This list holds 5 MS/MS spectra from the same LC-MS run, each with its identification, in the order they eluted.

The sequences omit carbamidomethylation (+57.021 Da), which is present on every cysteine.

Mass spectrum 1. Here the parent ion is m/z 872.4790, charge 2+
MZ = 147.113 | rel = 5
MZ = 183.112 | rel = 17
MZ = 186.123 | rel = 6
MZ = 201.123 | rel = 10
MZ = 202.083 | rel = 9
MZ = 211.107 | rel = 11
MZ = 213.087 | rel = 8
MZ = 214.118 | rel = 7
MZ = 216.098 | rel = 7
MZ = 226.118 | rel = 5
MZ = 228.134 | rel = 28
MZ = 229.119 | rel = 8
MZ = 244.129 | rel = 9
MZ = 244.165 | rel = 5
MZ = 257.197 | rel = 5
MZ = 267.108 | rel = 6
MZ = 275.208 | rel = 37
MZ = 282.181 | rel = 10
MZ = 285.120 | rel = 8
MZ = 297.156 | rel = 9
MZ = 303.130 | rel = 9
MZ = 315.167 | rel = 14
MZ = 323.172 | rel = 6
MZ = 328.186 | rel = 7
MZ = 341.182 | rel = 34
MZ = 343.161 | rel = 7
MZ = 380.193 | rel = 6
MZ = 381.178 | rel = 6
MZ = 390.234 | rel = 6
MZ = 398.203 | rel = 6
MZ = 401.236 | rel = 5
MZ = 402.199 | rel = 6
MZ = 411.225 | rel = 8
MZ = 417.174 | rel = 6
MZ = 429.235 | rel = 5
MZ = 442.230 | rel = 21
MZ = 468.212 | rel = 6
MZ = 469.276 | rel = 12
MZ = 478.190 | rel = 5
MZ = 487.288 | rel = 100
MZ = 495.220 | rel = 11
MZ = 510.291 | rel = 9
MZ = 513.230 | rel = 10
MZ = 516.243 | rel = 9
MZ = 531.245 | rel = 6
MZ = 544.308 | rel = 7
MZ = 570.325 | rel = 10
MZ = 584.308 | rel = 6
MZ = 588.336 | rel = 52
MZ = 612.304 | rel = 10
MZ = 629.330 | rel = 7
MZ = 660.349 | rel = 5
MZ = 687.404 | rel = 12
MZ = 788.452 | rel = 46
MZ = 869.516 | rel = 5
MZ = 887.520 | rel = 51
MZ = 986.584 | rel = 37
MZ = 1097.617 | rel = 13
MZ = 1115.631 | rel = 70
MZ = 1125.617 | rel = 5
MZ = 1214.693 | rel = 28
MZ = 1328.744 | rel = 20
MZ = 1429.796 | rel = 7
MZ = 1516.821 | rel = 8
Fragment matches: 147.113 [y1 +K] | 275.208 [y2 +K] | 390.234 [y3 +D] | 487.288 [y4 +P] | 588.336 [y5 +T] | 687.404 [y6 +V] | 788.452 [y7 +T] | 887.520 [y8 +V] | 986.584 [y9 +V] | 1115.631 [y10 +E] | 1214.693 [y11 +V] | 1328.744 [y12 +N] | 1429.796 [y13 +T] | 1516.821 [y14 +S] | 228.134 [b2 +LN] | 315.167 [b3 +S] | 629.330 [b6 +TNV] | 257.197 [y2-H2O] | 469.276 [y4-H2O] | 570.325 [y5-H2O] | 869.516 [y8-H2O] | 1097.617 [y10-H2O] | 211.107 [b2-NH3] | 297.156 [b3-H2O] | 398.203 [b4-H2O] | 513.230 [b5-NH3] | 612.304 [b6-NH3] | 183.112 [internal VT-H2O] | 186.123 [internal NV-CO] | 201.123 [internal VT] | 202.083 [internal NS] | 213.087 [internal PD] | 214.118 [internal NV] | 216.098 [internal TN] | 229.119 [internal VE] | 244.129 [internal DK] | 285.120 [internal NST-H2O] | 303.130 [internal NST] | 328.186 [internal VEV] | 341.182 [internal PDK] | 343.161 [internal NVE] | 401.236 [internal VTVT] | 402.199 [internal STNV] | 417.174 [internal NSTN] | 429.235 [internal EVVT] | 442.230 [internal NVEV]
Best match: LNSTNVEVVTVTPDKK (99%)
Monoisotopic mass: 1742.9414 Da; Bonds covered: 14 of 15; Neutral mass: 1742.943 Da

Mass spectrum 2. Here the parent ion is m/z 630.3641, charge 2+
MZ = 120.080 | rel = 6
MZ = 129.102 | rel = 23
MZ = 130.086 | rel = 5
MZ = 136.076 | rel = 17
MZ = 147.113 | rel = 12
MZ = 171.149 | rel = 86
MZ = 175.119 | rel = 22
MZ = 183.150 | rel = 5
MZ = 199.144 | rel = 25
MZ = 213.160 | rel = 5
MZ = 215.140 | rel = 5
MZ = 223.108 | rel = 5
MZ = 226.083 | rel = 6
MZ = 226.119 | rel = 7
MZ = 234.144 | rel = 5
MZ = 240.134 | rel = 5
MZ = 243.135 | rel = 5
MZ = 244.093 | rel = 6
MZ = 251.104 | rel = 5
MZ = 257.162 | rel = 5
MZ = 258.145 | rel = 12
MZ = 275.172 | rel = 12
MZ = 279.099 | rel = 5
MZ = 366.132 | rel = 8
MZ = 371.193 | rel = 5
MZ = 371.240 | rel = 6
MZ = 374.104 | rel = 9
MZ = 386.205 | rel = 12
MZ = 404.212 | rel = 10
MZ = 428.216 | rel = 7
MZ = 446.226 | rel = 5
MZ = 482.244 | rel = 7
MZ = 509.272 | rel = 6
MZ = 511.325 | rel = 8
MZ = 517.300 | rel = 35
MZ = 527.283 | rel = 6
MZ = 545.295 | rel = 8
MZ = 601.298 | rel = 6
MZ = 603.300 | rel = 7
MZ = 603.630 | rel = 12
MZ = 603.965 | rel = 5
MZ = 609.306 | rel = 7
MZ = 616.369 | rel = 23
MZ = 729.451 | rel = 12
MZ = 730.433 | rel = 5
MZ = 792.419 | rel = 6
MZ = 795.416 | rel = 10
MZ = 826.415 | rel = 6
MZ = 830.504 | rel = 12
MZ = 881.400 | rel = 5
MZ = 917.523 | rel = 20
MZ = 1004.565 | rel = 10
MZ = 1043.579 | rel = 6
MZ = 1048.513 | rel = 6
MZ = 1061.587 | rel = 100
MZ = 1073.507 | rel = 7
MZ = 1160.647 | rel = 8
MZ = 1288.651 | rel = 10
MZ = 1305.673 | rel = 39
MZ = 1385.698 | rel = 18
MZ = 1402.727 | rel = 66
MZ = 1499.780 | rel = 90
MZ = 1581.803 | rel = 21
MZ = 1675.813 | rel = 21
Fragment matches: 147.113 [y1 +K] | 275.172 [y2 +Q] | 404.212 [y3 +E] | 517.300 [y4 +L] | 616.369 [y5 +V] | 729.451 [y6 +L] | 830.504 [y7 +T] | 1004.565 [y9 +SS] | 1061.587 [y10 +G] | 1160.647 [y11 +V] | 199.144 [b2 +VV] | 129.102 [y1-H2O] | 130.086 [y1-NH3] | 257.162 [y2-H2O] | 258.145 [y2-NH3] | 386.205 [y3-H2O] | 1043.579 [y10-H2O] | 171.149 [a2] | 213.160 [internal LV] | 215.140 [internal TL] | 243.135 [internal LE] | 371.193 [internal LEQ]
Best match: VVGSSTLVLEQK (99%)
Monoisotopic mass: 1258.7133 Da; Bonds covered: 10 of 11; Neutral mass: 1258.714 Da

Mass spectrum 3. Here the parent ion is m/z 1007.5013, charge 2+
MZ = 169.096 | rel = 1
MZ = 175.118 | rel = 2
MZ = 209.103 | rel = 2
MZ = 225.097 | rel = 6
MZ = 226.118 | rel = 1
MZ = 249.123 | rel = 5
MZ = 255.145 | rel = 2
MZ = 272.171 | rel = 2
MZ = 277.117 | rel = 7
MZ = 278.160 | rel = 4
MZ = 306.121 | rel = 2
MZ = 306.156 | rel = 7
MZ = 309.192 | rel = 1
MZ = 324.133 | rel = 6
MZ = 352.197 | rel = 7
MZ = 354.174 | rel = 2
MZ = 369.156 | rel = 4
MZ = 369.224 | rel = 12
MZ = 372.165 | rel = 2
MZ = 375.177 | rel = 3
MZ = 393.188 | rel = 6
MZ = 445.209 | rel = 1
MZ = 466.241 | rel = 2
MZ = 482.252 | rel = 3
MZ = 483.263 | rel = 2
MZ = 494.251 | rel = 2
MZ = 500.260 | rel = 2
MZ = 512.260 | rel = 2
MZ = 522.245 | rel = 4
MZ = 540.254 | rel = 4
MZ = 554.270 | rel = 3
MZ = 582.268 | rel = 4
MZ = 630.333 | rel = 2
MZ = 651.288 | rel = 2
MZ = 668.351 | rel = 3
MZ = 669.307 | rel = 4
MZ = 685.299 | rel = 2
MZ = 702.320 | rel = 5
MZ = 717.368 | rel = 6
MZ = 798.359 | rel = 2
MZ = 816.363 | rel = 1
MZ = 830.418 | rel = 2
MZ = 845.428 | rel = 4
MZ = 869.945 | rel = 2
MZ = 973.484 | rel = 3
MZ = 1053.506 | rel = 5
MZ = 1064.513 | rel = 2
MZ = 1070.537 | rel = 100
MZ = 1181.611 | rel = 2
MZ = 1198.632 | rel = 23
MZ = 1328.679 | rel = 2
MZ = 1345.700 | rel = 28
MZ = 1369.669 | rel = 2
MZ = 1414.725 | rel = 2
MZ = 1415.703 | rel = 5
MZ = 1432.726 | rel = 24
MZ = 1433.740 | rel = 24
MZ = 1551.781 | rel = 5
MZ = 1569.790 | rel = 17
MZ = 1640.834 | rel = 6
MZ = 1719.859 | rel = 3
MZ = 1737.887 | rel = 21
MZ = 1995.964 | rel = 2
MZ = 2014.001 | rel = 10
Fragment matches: 175.118 [y1 +R] | 272.171 [y2 +P] | 369.224 [y3 +P] | 483.263 [y4 +N] | 630.333 [y5 +F] | 717.368 [y6 +S] | 845.428 [y7 +Q] | 973.484 [y8 +Q] | 1070.537 [y9 +P] | 1198.632 [y10 +K] | 1345.700 [y11 +F] | 1432.726 [y12 +S] | 1569.790 [y13 +H] | 1640.834 [y14 +A] | 1737.887 [y15 +P] | 277.117 [b2 +FE] | 445.209 [b4 +PA] | 582.268 [b5 +H] | 669.307 [b6 +S] | 816.363 [b7 +F] | 255.145 [y2-NH3] | 352.197 [y3-NH3] | 466.241 [y4-NH3] | 1053.506 [y9-NH3] | 1181.611 [y10-NH3] | 1328.679 [y11-NH3] | 1414.725 [y12-H2O] | 1415.703 [y12-NH3] | 1551.781 [y13-H2O] | 1719.859 [y15-H2O] | 651.288 [b6-H2O] | 798.359 [b7-H2O] | 512.260 [b9-H2O^2+] | 249.123 [a2] | 554.270 [a5] | 2014.001 [precursor] | 169.096 [internal PA] | 209.103 [internal AH] | 225.097 [internal HS] | 226.118 [internal PQ] | 306.156 [internal PAH] | 354.174 [internal PQQ] | 372.165 [internal HSF] | 393.188 [internal PAHS] | 500.260 [internal HSFK] | 540.254 [internal PAHSF] | 668.351 [internal PAHSFK] | 702.320 [internal PQQSFN] | 1433.740 [y12 iso1]
Best match: FEPAHSFKPQQSFNPPR (99%)
Monoisotopic mass: 2012.9857 Da; Bonds covered: 15 of 16; Neutral mass: 2012.988 Da

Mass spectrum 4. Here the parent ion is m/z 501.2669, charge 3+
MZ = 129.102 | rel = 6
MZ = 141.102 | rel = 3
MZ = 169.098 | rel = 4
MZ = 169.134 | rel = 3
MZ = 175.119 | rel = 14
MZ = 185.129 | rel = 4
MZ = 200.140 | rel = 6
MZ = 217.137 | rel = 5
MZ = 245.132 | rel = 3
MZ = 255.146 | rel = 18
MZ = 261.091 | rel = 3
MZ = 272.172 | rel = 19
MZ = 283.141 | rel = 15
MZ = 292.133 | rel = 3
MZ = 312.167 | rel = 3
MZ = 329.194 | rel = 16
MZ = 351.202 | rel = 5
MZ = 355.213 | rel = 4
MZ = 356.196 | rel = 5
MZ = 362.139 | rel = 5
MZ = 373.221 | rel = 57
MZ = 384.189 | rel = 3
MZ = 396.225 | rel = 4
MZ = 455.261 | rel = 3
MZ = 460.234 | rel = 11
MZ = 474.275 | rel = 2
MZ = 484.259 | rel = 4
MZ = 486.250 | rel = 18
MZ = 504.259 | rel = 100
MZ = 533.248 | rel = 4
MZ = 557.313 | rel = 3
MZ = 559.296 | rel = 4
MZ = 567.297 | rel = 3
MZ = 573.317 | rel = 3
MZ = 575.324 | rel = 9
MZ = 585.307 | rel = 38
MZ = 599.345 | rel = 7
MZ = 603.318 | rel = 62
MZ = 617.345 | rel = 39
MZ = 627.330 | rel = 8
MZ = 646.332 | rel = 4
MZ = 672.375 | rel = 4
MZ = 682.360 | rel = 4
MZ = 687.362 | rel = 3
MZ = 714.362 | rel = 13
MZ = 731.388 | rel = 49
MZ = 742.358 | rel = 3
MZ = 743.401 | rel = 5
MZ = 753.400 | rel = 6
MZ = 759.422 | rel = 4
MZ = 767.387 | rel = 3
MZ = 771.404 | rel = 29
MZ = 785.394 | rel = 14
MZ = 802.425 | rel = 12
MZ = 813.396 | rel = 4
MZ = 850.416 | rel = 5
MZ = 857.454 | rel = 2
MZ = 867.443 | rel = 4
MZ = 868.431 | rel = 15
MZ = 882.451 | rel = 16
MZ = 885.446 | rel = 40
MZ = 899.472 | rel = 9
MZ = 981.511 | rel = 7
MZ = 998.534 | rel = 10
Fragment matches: 175.119 [y1 +R] | 272.172 [y2 +P] | 504.259 [y4 +MT] | 617.345 [y5 +L] | 731.388 [y6 +N] | 802.425 [y7 +A] | 899.472 [y8 +P] | 603.318 [b5] | 771.404 [b7 +PA] | 885.446 [b8 +N] | 998.534 [b9 +L] | 255.146 [y2-NH3] | 486.250 [y4-H2O] | 714.362 [y6-NH3] | 785.394 [y7-NH3] | 882.451 [y8-NH3] | 355.213 [b3-H2O] | 484.259 [b4-H2O] | 585.307 [b5-H2O] | 682.360 [b6-H2O] | 753.400 [b7-H2O] | 867.443 [b8-H2O] | 868.431 [b8-NH3] | 981.511 [b9-NH3] | 575.324 [a5] | 857.454 [a8] | 141.102 [internal PA-CO] | 169.098 [internal PA] | 217.137 [internal LM-CO] | 245.132 [internal LM] | 261.091 [internal ME] | 283.141 [internal PAN] | 362.139 [internal MET] | 384.189 [internal TPAN] | 396.225 [internal PANL]
Best match: KLMETPANLMTPR (99%)
Monoisotopic mass: 1500.7793 Da; Bonds covered: 7 of 12; Neutral mass: 1500.779 Da

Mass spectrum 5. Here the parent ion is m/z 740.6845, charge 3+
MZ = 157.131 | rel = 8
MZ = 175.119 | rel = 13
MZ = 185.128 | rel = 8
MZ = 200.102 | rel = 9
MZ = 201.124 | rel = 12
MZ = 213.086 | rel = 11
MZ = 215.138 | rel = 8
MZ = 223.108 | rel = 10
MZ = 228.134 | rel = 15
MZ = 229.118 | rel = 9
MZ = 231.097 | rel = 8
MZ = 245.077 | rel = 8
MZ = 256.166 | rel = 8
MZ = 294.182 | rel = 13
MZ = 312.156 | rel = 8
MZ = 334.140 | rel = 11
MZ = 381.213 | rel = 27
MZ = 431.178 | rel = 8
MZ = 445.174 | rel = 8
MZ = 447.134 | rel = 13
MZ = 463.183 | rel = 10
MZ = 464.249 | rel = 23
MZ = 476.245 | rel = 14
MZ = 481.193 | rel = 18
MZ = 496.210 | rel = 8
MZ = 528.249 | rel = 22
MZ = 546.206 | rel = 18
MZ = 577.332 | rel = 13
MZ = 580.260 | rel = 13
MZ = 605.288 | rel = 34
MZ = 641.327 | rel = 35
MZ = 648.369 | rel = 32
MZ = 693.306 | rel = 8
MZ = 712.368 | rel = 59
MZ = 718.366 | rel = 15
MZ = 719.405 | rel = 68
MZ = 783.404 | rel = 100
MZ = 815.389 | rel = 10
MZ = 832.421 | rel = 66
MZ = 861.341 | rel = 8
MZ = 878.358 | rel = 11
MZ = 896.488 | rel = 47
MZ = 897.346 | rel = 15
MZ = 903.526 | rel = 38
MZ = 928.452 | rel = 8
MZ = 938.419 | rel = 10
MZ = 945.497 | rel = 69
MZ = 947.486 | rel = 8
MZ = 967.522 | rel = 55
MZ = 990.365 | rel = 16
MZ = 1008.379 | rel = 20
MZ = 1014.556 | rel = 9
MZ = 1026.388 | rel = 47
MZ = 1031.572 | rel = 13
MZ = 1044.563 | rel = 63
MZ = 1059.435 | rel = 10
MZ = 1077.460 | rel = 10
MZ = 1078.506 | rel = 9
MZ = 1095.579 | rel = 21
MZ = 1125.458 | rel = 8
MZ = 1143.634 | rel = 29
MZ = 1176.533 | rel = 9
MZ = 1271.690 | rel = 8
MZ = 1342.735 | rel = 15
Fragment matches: 294.182 [y2 +FK] | 381.213 [y3 +S] | 528.249 [y4 +M(ox)] | 641.327 [y5 +L] | 712.368 [y6 +A] | 783.404 [y7 +A] | 896.488 [y8 +L] | 967.522 [y9 +A] | 1095.579 [y10 +Q] | 481.193 [b4] | 580.260 [b5 +V] | 897.346 [b8 +DSD] | 1026.388 [b9 +E] | 1125.458 [b10 +V] | 464.249 [y4-CH4SO] | 577.332 [y5-CH4SO] | 648.369 [y6-CH4SO] | 719.405 [y7-CH4SO] | 903.526 [y9-CH4SO] | 334.140 [b3-H2O] | 463.183 [b4-H2O] | 1008.379 [b9-H2O] | 223.108 [a2] | 256.166 [internal ALA] | 431.178 [internal EVDS] | 447.134 [internal DSDE]
Best match: YSTEVDSDEVQALAALM(ox)SFK (99%)
Monoisotopic mass: 2219.0304 Da; Bonds covered: 13 of 19; Neutral mass: 2219.032 Da

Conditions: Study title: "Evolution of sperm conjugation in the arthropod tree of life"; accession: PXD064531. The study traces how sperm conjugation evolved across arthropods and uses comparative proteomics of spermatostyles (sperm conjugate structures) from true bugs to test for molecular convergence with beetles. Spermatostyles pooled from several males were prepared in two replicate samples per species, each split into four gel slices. Protease for the digest: trypsin. Measured on Orbitrap Fusion Lumos.